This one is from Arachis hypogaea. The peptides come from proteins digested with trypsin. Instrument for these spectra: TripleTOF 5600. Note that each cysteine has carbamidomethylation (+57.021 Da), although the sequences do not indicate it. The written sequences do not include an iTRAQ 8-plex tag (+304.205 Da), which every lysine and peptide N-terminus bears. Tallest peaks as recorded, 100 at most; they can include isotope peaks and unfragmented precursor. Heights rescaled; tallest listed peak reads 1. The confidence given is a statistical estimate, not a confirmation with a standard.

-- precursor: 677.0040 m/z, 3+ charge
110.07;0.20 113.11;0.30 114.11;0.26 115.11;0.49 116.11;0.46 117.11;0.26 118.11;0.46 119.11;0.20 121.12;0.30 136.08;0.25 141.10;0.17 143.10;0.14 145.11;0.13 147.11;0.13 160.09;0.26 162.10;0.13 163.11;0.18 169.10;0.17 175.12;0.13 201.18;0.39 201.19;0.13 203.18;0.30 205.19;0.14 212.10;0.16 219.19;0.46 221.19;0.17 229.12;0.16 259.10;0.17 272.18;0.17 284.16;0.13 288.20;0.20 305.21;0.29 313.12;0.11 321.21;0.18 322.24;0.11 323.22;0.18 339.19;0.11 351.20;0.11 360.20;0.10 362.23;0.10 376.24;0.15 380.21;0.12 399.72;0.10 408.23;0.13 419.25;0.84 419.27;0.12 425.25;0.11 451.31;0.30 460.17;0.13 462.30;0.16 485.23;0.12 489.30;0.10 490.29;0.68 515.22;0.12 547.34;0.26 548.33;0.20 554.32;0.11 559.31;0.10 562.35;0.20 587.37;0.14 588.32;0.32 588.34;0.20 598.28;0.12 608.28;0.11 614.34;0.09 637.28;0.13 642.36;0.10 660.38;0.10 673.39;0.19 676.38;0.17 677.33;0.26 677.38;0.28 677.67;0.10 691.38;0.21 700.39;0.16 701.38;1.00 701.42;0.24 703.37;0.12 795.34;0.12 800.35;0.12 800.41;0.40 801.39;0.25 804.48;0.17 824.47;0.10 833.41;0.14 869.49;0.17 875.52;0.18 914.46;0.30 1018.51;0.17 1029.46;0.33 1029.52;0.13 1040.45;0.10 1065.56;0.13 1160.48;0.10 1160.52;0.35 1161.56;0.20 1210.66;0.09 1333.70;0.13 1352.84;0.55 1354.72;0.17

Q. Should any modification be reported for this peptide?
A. None to report.

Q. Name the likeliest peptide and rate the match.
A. NAPNPAMDNPDYHLR, probability 0.99

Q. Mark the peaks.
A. 701.38 b(4) | 419.25 b(1) | 490.29 b(2) | 115.11 reporter ion | 116.11 reporter ion | 118.11 reporter ion | 800.41 y(6) | 1160.52 y(9) | 1029.46 y(8) | 588.32 y(4) | 113.11 reporter ion | 914.46 y(7) | 305.21 tag ion | 117.11 reporter ion | 114.11 reporter ion | 136.08 Imm-Y | 288.20 y(2) | 119.11 reporter ion | 110.07 Imm-H | 673.39 a(4) | 869.49 b(6) | 462.30 a(2) | 175.12 y(1) | 408.23 y(3)-NH3

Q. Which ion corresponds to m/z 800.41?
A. The ion at m/z 800.41 is y(6), corresponding to the last 6 residues (PDYHLR), charge 1+.